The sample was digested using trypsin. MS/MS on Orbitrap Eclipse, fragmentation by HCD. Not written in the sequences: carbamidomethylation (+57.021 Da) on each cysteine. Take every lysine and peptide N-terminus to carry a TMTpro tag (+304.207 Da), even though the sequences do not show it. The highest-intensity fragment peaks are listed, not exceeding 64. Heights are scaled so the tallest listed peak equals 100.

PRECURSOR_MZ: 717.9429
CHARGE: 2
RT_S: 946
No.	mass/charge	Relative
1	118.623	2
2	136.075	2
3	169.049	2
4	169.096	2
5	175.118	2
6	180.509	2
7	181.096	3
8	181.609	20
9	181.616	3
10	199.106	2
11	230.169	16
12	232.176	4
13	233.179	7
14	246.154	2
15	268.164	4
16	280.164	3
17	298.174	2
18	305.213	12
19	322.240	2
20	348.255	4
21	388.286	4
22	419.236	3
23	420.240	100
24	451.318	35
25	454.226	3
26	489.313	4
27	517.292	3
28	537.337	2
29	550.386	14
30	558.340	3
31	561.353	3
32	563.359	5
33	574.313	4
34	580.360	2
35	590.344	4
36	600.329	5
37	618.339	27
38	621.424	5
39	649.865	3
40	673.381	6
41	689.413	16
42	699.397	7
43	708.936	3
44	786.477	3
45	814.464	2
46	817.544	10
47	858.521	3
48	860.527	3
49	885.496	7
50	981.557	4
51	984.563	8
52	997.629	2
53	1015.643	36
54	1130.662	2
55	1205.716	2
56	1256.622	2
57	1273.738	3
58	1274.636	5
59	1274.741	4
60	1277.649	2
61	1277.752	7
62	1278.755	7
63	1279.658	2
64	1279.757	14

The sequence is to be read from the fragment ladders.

The precursor appears at m/z 717.9429 with charge 2+; its neutral mass is 1433.871 Da.

y ladder, read from the C-terminal end, beginning with water plus a proton (19.018):
y1 451.318: +432.300 = K(+304.21)
y2 550.386: +99.068 = V
y3 621.424: +71.038 = A
y5 817.544: +196.120 = tentatively P + V, order unknown
y7 1015.643: +198.099 = tentatively P + T, order unknown
Subtracting the last y ion from MH+: 419.24 = D with the terminal +304.21

Start at 1.007 (a proton) and follow the b series from the N-terminus:
b1 420.240: +419.233 = D with the terminal +304.21
b2 517.292: +97.052 = P
b3 618.339: +101.047 = T
b5 814.464: +196.125 = tentatively P + V, order unknown
b6 885.496: +71.032 = A
b7 984.563: +99.067 = V
Between the last b ion and the whole peptide (MH+ - H2O): 432.30 = K(+304.21)

That gives DPT[196.125 Da]AVK; these steps do not settle the rest.

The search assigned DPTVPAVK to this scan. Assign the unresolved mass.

196.125 = VP (calculated 196.121)
The peptide's calculated mass is 1433.874 Da.

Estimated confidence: secure, 99%
Peak identities: {"169.096": "int(PA)", "181.096": "int(PT-H2O)", "199.106": "int(PT)", "268.164": "int(VPA)", "280.164": "int(PTV-H2O)", "298.174": "int(PTV)", "305.213": "intact tag", "420.240": "b1", "451.318": "y1", "517.292": "b2", "550.386": "y2", "590.344": "a3", "600.329": "b3-H2O", "618.339": "b3", "621.424": "y3", "699.397": "b4-H2O", "708.936": "precursor-H2O^2", "814.464": "b5", "817.544": "y5", "885.496": "b6", "984.563": "b7", "997.629": "y7-H2O", "1015.643": "y7"}